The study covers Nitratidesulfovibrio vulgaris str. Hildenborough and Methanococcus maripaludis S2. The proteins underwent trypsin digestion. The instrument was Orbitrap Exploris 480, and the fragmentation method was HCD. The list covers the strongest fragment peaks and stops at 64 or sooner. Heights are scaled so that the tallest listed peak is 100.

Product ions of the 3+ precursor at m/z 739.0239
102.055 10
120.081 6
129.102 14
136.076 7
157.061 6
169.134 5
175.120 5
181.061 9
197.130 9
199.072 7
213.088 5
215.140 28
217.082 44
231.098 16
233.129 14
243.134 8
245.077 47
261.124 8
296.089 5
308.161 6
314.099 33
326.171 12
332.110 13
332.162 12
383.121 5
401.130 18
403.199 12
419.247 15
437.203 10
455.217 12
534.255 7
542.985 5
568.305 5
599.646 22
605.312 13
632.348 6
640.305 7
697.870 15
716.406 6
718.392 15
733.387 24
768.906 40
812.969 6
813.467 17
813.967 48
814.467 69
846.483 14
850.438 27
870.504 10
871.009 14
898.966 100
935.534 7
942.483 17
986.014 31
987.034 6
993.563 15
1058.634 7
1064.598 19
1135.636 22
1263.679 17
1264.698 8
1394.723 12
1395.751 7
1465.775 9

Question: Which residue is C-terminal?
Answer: It is arginine (R).

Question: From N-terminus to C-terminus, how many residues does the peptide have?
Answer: Residue count: 20.

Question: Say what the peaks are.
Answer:
- 175.120: y(1) +R
- 419.247: y(3) +LM
- 605.312: y(5) +AD
- 718.392: y(6) +I
- 846.483: y(7) +K
- 993.563: y(8) +F
- 1064.598: y(9) +A
- 1135.636: y(10) +A
- 1263.679: y(11) +Q
- 632.348: y(11)^2+
- 1394.723: y(12) +M
- 697.870: y(12)^2+
- 1465.775: y(13) +A
- 733.387: y(13)^2+
- 768.906: y(14)^2+ +A
- 850.438: y(15)^2+ +Y
- 898.966: y(16)^2+ +P
- 942.483: y(17)^2+ +S
- 245.077: b(2) +DE
- 332.110: b(3) +S
- 314.099: b(3)-H2O
- 401.130: b(4)-H2O
- 217.082: a(2)
- 233.129: internal-PY-CO
- 261.124: internal-PY
- 332.162: internal-PYA
- 403.199: internal-PYAA
- 102.055: imm. E
- 120.081: imm. F
- 136.076: imm. Y

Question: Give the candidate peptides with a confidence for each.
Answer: DESSPYAAMQAAFKIADLMR
Probability correct: 99%
Runners-up: n/a

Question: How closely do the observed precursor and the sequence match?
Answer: Against the calculated m/z of 739.0223, the error is +2.2 ppm.

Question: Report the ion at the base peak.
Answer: m/z 898.966 is labelled y(16)^2+, which refers to the last 16 residues (PYAAMQAAFKIADLMR), charge 2+.

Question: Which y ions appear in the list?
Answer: y1, y3, y5, y6, y7, y8, y9, y10, y11, y12, y13, y14, y15, y16 and y17.

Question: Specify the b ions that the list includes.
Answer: b2 and b3.